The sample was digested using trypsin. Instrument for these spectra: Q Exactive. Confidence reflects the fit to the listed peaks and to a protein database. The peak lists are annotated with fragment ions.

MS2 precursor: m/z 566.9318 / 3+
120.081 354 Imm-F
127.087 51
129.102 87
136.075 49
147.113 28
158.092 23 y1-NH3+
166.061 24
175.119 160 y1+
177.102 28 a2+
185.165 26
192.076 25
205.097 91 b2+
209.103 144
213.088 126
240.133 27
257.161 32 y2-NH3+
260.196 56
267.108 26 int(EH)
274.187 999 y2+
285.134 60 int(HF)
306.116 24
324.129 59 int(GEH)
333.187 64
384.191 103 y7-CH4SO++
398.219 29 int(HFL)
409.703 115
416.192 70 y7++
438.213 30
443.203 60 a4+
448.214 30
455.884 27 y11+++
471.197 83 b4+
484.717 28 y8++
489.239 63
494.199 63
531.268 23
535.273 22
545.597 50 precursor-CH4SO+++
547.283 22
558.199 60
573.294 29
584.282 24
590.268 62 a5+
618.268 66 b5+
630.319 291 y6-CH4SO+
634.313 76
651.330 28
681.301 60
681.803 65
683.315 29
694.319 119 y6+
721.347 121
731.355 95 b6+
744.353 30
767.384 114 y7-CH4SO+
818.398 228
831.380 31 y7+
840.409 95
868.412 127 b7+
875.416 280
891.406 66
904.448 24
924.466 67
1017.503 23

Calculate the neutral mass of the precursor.
The expression (m/z − 1.00728) × 3 evaluates to 1697.774 Da.

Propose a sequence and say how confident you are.
1. FGEHFLHHGTM(+15.99)DVR	99%
Further peaks fit a co-eluting peptide: GSIGPSSVDSAR [z=2] - 333.19 is y3+, 448.21 is y4+, 547.28 is y5+, 634.31 is y6+, 721.35 is y7+, 818.40 is y8+, 875.42 is y9+